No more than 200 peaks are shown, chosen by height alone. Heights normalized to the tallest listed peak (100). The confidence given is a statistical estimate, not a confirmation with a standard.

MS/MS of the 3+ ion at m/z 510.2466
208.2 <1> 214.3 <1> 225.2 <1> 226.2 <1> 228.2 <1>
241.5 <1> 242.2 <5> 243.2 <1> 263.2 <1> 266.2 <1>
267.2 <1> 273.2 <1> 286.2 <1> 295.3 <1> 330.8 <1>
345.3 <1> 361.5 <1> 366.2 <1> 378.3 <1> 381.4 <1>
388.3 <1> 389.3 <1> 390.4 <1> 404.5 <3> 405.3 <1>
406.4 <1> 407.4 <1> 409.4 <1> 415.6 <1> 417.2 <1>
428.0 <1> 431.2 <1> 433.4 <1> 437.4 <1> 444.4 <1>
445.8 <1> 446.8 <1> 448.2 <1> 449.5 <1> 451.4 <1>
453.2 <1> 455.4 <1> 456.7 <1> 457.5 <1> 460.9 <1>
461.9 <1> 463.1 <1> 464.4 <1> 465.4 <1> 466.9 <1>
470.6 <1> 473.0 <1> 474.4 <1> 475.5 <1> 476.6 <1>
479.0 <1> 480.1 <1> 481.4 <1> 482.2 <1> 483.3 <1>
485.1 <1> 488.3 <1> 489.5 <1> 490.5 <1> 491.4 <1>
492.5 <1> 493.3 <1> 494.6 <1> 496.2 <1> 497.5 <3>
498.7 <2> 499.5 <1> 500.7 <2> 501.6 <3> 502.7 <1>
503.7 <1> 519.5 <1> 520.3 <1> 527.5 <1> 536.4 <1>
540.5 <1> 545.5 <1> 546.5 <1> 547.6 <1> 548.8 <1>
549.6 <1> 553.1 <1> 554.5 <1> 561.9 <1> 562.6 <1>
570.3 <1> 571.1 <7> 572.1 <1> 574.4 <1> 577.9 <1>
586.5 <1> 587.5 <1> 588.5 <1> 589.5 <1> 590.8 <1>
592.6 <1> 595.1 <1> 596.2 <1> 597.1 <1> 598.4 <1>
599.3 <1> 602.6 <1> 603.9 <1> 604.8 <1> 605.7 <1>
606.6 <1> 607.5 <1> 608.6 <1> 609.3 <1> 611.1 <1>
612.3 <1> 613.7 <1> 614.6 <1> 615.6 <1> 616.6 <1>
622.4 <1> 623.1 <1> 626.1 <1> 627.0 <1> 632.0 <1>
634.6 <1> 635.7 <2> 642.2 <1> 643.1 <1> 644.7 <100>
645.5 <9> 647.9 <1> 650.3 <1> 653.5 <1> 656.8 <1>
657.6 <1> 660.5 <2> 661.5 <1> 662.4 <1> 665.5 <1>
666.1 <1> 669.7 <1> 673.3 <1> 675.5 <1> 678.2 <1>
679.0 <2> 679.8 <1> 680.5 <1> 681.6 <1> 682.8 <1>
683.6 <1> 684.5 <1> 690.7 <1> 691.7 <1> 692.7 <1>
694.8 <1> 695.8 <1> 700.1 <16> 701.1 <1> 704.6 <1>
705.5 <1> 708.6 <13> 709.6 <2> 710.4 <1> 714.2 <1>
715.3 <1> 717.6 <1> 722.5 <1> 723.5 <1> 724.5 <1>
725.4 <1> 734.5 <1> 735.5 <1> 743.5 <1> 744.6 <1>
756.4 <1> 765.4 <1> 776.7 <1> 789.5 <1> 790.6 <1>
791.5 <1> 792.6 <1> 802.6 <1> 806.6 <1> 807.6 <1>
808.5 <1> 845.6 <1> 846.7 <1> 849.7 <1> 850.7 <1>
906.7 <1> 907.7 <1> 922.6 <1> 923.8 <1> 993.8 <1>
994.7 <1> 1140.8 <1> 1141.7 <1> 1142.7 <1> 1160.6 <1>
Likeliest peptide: IQFFADFDGGFHK 99%
PTMs: none
Theoretical neutral mass: 1527.7147 Da
Mass error: +2.2 ppm
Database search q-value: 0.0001
Organism: Selaginella moellendorffii
Precursor neutral mass: 1527.718 Da
Order not fixed by the main ion series: A5-D6, F7-K13
What each peak is: 242.2 [b2]; 404.5 [y7++]; 497.5 [y9++]; 571.1 [y10++]; 635.7 [y11-H2O++]; 644.7 [y11++]; 700.1 [y12-NH3++]; 708.6 [y12++]

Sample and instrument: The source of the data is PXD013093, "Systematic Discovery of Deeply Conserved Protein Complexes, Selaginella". Organism of origin: Selaginella moellendorffii. Sample details: run type: fraction series; material: green tissue; extract: native protein extract, size exclusion chromatography; fraction: SEC fraction 26. Digestion: trypsin. For these measurements the instrument was Orbitrap Fusion Lumos. The fragment scans are low resolution (about ±0.5 m/z).